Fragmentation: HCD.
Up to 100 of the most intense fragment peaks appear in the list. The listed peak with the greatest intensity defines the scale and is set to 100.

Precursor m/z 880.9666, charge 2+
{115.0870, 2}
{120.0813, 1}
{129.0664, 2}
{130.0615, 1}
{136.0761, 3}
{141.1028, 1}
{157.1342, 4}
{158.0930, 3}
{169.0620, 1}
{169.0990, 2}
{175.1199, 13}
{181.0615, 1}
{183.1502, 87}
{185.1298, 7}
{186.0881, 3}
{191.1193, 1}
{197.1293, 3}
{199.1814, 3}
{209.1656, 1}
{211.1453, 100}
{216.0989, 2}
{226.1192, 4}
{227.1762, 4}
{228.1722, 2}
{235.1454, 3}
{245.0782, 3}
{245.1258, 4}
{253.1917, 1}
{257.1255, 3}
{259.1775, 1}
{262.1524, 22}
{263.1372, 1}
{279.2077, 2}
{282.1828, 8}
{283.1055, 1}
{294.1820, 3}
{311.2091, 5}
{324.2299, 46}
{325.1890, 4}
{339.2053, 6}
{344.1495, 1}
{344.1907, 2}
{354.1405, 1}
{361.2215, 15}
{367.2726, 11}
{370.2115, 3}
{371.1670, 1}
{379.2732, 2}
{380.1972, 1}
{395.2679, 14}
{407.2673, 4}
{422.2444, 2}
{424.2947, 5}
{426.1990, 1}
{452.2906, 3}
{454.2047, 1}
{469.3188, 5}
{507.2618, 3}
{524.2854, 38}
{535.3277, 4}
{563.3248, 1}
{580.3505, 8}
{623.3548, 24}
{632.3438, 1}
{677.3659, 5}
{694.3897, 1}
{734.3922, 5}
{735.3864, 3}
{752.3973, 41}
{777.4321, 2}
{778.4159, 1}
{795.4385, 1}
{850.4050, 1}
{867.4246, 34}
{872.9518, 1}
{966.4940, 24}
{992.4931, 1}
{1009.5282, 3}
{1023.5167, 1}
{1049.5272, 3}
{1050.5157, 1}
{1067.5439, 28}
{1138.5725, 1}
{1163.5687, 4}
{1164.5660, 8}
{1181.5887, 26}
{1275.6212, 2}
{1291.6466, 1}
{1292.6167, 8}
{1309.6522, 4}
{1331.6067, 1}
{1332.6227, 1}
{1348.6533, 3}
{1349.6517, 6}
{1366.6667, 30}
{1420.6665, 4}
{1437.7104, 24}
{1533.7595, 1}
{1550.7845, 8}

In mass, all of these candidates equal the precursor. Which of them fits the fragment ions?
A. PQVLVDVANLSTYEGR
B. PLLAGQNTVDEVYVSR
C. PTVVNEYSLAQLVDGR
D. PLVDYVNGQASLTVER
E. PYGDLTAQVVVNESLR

B (PLLAGQNTVDEVYVSR). b and y ions matched in the spectrum: 3 for A, 23 for B, 1 for C, 3 for D and 1 for E.

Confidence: confident, 99%
Fragment matches:
  211.1453 b2
  183.1502 a2
  324.2299 b3
  752.3973 y6
  524.2854 y4
  867.4246 y7
  1366.6667 y12
  1067.5439 y9
  1181.5887 y10
  623.3548 y5
  966.4940 y8
  1437.7104 y13
  262.1524 y2
  361.2215 y3
  395.2679 b4
  175.1199 y1
  367.2726 a4
  1164.5660 y10-NH3
  1292.6167 y11-NH3
  1550.7845 y14
  580.3505 b6
  185.1298 internal LA
  1349.6517 y12-NH3
  677.3659 b7-NH3
  424.2947 a5
  734.3922 y6-H2O
  245.1258 y2-NH3
  157.1342 internal LA-CO
  1420.6665 y13-NH3
  1163.5687 y10-H2O
  1309.6522 y11
  227.1762 internal LL
  257.1255 internal AGQ
  452.2906 b5
  158.0930 y1-NH3
  136.0761 imm. Y
  1049.5272 y9-H2O
  245.0782 internal DE
  186.0881 internal GQ
  1009.5282 b10
  199.1814 internal LL-CO
  370.2115 internal LAGQ
  1348.6533 y12-H2O
  507.2618 y4-NH3
  129.0664 internal AG
  216.0989 internal NT
  777.4321 b8-H2O
  344.1907 y3-NH3
  795.4385 b8
  563.3248 b6-NH3
  778.4159 b8-NH3
  850.4050 y7-NH3
  694.3897 b7
  371.1670 internal AGQN
  1291.6466 y11-H2O
  1138.5725 b11
  1050.5157 y9-NH3
  344.1495 internal VDE
  1533.7595 y14-NH3